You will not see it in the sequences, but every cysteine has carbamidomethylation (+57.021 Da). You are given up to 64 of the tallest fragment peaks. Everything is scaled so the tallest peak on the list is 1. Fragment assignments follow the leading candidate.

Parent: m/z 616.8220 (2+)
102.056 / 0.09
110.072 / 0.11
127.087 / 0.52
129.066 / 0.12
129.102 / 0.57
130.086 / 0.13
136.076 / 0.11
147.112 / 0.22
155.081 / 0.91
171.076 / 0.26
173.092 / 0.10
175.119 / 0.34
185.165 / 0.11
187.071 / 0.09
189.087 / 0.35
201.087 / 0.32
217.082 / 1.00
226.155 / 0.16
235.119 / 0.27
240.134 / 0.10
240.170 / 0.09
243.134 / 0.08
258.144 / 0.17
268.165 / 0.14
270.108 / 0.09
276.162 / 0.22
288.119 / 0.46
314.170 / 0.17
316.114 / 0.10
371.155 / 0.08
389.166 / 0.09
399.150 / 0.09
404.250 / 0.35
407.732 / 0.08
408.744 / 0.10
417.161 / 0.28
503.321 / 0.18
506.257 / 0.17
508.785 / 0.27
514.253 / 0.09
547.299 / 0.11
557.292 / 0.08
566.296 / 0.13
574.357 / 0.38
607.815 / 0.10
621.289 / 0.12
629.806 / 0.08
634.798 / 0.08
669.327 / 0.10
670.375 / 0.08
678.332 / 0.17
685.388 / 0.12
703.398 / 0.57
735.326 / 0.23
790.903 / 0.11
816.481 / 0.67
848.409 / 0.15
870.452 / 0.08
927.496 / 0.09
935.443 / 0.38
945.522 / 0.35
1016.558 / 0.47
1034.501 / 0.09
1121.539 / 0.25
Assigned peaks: a(1) 102.056, y(1)-H2O 129.102, y(1)-NH3 130.086, y(1) 147.112, a(2) 189.087, b(2) 217.082, internal-SEA-H2O 270.108, internal-SEA 288.119, internal-EAI 314.170, a(4) 389.166, b(4)-H2O 399.150, y(7) 2+ 408.744, b(4) 417.161, y(4) 503.321, y(9) 2+ 508.785, y(5) 574.357, p-H2O 2+ 607.815, y(6)-H2O 685.388, y(6) 703.398, y(7) 816.481, y(9) 1016.558
ID: ESEAIEAEKVK
Reliability: likely, 75%
Other possibilities: anything else, unlikely, 25%
Observed mass: 1231.629 Da

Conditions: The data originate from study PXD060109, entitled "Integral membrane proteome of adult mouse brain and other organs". The sample was taken from Mus musculus. Conditions of this sample: genotype: wild type; material: kidney; extract: integral membrane fraction (carbonate-extracted); time: adult. The sample was digested using trypsin.